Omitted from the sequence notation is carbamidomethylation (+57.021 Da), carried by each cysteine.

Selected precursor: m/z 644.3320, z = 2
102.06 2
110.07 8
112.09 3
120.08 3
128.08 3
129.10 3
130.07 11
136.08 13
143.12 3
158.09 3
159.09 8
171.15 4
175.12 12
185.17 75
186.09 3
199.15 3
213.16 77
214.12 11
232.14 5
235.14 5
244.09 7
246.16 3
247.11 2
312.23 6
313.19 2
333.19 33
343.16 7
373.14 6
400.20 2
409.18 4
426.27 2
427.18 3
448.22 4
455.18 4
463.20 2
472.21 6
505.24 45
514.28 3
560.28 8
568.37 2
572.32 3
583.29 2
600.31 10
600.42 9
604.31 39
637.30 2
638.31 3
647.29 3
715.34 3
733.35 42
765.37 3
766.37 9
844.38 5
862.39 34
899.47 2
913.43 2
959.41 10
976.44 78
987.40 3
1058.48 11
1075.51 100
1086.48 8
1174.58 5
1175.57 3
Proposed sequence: IVVNEEVGDTGR, very strong, 99%
Theoretical neutral mass: 1286.6466 Da
Share of listed intensity explained: 80%
Precursor neutral mass: 1286.649 Da
Marked peaks:
175.12: y1 +R
232.14: y2 +G
333.19: y3 +T
448.22: y4 +D
505.24: y5 +G
604.31: y6 +V
733.35: y7 +E
862.39: y8 +E
976.44: y9 +N
1075.51: y10 +V
1174.58: y11 +V
213.16: b2 +IV
312.23: b3 +V
426.27: b4 +N
158.09: y1-NH3
715.34: y7-H2O
844.38: y8-H2O
959.41: y9-NH3
1058.48: y10-NH3
185.17: a2
171.15: internal-VV-CO
199.15: internal-VV
214.12: internal-VN
244.09: internal-NE
313.19: internal-VVN
343.16: internal-VNE
373.14: internal-NEE
472.21: internal-VNEE
102.06: imm(E)
112.09: imm(R-NH3)

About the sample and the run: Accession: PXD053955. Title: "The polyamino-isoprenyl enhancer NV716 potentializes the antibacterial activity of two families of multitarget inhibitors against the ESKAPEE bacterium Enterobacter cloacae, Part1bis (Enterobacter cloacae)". The sample originates from Enterobacter cloacae. Sample conditions: strain: ATCC 23355; material: cell lysate; extract: streptavidin enrichment of click-labelled proteins. The peptides come from proteins digested with trypsin. The mass spectrometer used for acquisition was Q Exactive Plus. Multiply charged fragments may be listed at their singly charged m/z, since the data were charge-deconvoluted.